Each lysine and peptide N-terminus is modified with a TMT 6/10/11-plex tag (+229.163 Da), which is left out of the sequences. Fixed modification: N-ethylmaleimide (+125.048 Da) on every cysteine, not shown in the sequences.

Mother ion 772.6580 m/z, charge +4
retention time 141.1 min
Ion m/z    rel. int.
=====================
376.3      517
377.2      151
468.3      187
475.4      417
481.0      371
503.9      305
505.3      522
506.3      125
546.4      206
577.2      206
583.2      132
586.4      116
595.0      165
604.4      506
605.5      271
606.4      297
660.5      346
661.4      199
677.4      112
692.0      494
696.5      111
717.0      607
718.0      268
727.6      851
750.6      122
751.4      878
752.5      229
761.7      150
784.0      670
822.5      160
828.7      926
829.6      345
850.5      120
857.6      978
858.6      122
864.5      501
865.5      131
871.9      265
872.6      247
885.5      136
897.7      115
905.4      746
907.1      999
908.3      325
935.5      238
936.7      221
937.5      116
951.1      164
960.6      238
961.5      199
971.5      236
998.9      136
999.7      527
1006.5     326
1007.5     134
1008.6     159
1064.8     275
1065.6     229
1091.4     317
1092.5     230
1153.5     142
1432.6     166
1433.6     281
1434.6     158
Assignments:
m/z 376.3: y1
m/z 475.4: y2
m/z 606.4: y3
m/z 677.4: y4
m/z 960.6: y7
m/z 481.0: y7^2
m/z 828.7: y14^2
m/z 885.5: y15^2
m/z 1091.4: b6
m/z 1432.6: b9
m/z 850.5: b12^2
m/z 907.1: b13^2
m/z 1064.8: b16^2
m/z 935.5: a5
m/z 595.0: y9^2 or b7^2
m/z 998.9: y17^2 or b15-18^2
m/z 377.2: y1 13C
m/z 1092.5: b6 13C
Putative IDs:
* VYCENQPMLPIGLSDIPGEAMVK: probable
Modified residues: only the fixed ones | Chemical formula: C132[13C]8H225N29[15N]2O40S3 | Calculated mass: 3086.5896 Da | Backbone bonds with an ion: 10 of 22 | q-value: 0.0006 | Observed mass: 3086.603 Da

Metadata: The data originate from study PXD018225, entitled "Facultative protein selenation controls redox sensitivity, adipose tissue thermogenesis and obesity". Sample organism: Mus musculus. Protease used: trypsin. Instrument: LTQ Orbitrap Velos (fragmentation by CID). Fragment m/z values are accurate only to about 0.5.